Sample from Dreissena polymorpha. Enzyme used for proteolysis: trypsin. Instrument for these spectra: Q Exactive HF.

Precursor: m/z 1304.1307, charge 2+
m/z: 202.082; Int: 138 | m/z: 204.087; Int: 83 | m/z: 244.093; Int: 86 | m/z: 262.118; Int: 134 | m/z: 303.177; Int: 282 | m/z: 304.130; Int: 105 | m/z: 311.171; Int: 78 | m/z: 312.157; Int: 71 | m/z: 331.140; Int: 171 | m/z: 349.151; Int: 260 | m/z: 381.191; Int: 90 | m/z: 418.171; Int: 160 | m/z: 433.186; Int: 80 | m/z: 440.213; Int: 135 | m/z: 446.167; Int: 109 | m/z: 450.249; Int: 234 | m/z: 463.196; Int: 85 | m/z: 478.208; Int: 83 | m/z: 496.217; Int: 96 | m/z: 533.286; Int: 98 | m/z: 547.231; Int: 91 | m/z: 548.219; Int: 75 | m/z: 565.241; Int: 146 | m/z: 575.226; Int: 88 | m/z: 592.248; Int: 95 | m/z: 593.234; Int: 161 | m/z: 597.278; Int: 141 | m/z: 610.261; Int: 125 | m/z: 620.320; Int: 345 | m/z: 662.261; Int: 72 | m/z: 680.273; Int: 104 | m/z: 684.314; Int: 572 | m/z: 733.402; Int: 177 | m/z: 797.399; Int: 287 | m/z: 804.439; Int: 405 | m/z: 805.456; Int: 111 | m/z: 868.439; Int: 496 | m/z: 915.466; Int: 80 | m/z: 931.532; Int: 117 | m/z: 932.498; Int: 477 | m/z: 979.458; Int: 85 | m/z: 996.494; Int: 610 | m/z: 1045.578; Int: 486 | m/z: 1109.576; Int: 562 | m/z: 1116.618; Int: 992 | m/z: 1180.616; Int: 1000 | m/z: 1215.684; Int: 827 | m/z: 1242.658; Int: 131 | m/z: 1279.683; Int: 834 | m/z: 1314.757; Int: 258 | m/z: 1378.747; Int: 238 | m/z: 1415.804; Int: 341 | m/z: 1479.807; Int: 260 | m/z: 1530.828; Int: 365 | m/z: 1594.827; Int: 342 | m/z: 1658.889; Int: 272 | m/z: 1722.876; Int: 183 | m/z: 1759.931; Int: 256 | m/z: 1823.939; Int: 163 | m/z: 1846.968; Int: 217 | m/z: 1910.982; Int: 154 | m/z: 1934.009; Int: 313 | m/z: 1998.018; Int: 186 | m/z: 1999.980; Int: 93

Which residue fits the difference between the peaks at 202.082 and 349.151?
Taking the difference yields 147.069, in agreement with phenylalanine (F), residue mass 147.068.

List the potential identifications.
NSFGGFSSTQDTVVALQALSM(+15.99)FGAR (prob. 99%)

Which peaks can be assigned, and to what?
303.177 y3 | 450.249 y4 | 597.278 y5 | 684.314 y6 | 797.399 y7 | 868.439 y8 | 996.494 y9 | 1109.576 y10 | 1180.616 y11 | 1279.683 y12 | 1378.747 y13 | 1479.807 y14 | 1594.827 y15 | 1722.876 y16 | 1823.939 y17 | 1910.982 y18 | 1998.018 y19 | 202.082 b2 | 349.151 b3 | 463.196 b5 | 610.261 b6 | 533.286 y5-64 | 733.402 y7-64 | 804.439 y8-64 | 932.498 y9-64 | 979.458 y9-17 | 1045.578 y10-64 | 1116.618 y11-64 | 1215.684 y12-64 | 1314.757 y13-64 | 1415.804 y14-64 | 1530.828 y15-64 | 1658.889 y16-64 | 1759.931 y17-64 | 1846.968 y18-64 | 1934.009 y19-64 | 331.140 b3-18 | 446.167 b5-17 | 592.248 b6-18 | 593.234 b6-17 | 680.273 b7-17 | 244.093 int(QD) | 262.118 int(FGG)

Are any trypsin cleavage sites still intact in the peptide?
There are none.

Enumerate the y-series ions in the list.
y3, y4, y5, y6, y7, y8, y9, y10, y11, y12, y13, y14, y15, y16, y17, y18 and y19.